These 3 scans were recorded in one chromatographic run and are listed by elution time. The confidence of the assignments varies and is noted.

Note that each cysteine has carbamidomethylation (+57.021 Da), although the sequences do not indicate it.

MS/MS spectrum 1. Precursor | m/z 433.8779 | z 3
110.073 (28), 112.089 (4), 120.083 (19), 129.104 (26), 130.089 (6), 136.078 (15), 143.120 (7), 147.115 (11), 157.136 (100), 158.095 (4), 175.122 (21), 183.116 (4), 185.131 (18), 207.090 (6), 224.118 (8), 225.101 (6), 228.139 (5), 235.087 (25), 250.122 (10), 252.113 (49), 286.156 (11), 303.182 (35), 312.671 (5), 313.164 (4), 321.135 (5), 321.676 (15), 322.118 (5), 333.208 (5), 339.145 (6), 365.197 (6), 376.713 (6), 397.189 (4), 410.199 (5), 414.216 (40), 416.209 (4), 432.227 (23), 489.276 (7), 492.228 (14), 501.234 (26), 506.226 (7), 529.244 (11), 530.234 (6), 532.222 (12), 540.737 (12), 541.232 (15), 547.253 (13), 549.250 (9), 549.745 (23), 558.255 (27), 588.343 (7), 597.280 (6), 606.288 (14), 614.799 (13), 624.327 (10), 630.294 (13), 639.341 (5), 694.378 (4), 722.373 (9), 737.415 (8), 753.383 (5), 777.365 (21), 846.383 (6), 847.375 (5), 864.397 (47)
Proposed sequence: unassigned
Observed mass: 1298.612 Da

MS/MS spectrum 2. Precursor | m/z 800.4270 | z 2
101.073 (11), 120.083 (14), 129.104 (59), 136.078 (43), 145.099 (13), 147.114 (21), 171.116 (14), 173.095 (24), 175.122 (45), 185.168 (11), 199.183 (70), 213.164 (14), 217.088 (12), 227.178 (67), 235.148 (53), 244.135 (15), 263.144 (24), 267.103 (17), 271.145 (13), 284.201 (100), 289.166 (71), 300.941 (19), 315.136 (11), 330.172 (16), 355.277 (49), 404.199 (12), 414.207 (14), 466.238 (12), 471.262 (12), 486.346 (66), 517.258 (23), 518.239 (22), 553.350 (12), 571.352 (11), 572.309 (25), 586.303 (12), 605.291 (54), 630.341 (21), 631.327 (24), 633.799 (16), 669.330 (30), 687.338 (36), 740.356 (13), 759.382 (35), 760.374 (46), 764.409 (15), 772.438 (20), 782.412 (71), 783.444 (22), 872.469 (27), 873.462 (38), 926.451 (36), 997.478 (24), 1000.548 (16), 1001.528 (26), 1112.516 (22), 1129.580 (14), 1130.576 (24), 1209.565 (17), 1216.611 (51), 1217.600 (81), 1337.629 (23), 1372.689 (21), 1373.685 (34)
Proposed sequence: LLGVSEQIEINN[Deamidated]NR
Confidence in the match: probable
Other contenders: LLGVSEQIEINNN[Deamidated]R, unlikely
Precursor mass error: +8.2 ppm | Share of listed intensity explained: 34% | Bonds covered: 10 of 13 | Species: Brochothrix thermosphacta | Observed mass: 1598.839 Da
Fragment assignments (first sequence):
- 175.122: y1
- 289.166: y2
- 404.199: y3
- 518.239: y4
- 631.327: y5
- 760.374: y6
- 873.462: y7
- 1217.600: y10
- 1373.685: y12
- 227.178: b2
- 284.201: b3
- 199.183: a2
- 244.135: int(GVS)
- 101.073: Imm-Q

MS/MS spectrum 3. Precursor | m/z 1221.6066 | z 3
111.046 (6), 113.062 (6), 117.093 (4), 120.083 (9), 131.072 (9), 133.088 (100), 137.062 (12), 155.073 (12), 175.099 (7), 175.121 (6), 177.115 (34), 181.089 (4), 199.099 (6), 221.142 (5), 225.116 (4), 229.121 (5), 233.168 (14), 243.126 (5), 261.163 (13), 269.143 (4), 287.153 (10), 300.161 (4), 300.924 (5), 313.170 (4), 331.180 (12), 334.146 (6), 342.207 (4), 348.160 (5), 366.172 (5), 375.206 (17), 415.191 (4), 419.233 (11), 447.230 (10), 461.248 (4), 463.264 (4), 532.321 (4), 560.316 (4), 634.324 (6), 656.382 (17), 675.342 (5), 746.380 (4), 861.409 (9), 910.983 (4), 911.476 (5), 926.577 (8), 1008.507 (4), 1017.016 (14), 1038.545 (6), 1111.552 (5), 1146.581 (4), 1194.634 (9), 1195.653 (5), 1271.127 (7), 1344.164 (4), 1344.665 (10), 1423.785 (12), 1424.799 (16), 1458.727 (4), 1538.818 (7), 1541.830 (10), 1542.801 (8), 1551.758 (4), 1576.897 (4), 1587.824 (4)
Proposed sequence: LFADLDADIFTM[Oxidation]ASTPDGLNINDGVGSTHPEALAR via the M+2 peak
Confidence in the match: likely
Other contenders: LFADLDADIFTM[Oxidation]ASTPDGLN[Deamidated]INDGVGSTHPEALAR via the M+1 peak, unlikely
Species: Brochothrix thermosphacta | Observed mass: 3661.798 Da (M+2 peak)
Fragment assignments (first sequence):
- 175.121: y1
- 656.382: y6
- 1038.545: y10
- 1194.634: y12
- 910.983: y18^2
- 1017.016: y20^2
- 1146.581: y23^2
- 1344.164: y26^2
- 261.163: b2
- 447.230: b4
- 560.316: b5
- 675.342: b6
- 746.380: b7
- 861.409: b8
- 1551.758: b30^2
- 1008.507: y20-NH3^2
- 233.168: a2
- 419.233: a4
- 532.321: a5
- 300.161: int(ADL)
- 334.146: int(FAD)
- 415.191: int(ADLD)
- 120.083: Imm-F
- 1344.665: y26^2 13C

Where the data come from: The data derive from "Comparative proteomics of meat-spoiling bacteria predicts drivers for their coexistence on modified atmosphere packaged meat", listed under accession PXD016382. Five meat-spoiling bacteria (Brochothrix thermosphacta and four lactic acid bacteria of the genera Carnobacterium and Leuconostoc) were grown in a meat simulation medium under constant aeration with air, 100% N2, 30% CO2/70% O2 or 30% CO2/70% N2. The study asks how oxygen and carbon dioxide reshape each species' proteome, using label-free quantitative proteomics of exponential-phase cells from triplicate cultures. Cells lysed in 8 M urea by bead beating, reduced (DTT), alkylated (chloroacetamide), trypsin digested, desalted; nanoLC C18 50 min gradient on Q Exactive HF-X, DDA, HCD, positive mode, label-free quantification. Recorded for this sample: material: bacterial cells; medium: meat simulation medium; time: exponential growth phase. Digest: trypsin. The spectra come from Q Exactive HF-X, and fragmentation was by HCD.